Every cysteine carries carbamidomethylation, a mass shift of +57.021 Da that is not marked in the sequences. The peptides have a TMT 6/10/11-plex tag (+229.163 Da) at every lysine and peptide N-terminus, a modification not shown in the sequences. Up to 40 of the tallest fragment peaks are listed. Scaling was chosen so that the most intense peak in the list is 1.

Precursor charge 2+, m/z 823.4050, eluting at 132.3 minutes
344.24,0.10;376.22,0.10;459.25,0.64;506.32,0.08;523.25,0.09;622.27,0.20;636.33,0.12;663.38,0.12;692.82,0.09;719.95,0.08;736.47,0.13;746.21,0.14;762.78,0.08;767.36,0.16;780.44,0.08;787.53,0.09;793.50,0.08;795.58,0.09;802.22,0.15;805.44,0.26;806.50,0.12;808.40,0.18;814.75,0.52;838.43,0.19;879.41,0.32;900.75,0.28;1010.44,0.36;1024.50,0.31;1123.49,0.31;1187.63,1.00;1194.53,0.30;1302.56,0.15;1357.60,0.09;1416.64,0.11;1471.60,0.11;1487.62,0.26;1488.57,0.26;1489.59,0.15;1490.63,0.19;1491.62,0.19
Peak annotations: y(4) (523.25) | y(5) (636.33) | y(6) (767.36) | y(7) (838.43) | y(8) (1024.50) | y(9) (1187.63) | y(10) (1302.56) | b(1) (344.24) | b(2) (459.25) | b(3) (622.27) | b(4) (808.40) | b(5) (879.41) | b(6) (1010.44) | b(7) (1123.49) | b(8) (1194.53) | b(9) (1357.60) | b(10) (1471.60) | y(4)-NH3 (506.32) | a(4) (780.44) | precursor-H2O++ (814.75)
Match: NDYWAMLAYNR (prob. 99%)
Mods: only the fixed ones
Formula: C72[13C]4H109N18[15N]O20S
Calculated mass: 1644.7922 Da
Error: +2.0 ppm
Share of listed intensity explained: 64%
Bond coverage: 10 of 10
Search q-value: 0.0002
Species: Homo sapiens
Neutral mass: 1644.795 Da
Order not fixed by the main ion series: none

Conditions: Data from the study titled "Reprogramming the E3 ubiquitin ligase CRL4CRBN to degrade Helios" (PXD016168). Species sampled: Homo sapiens. The digesting enzyme was trypsin. The peptide ions were fragmented by CID; the mass spectrometer was Orbitrap Fusion Lumos. Fragments were measured at unit resolution, so match them within 0.5 m/z.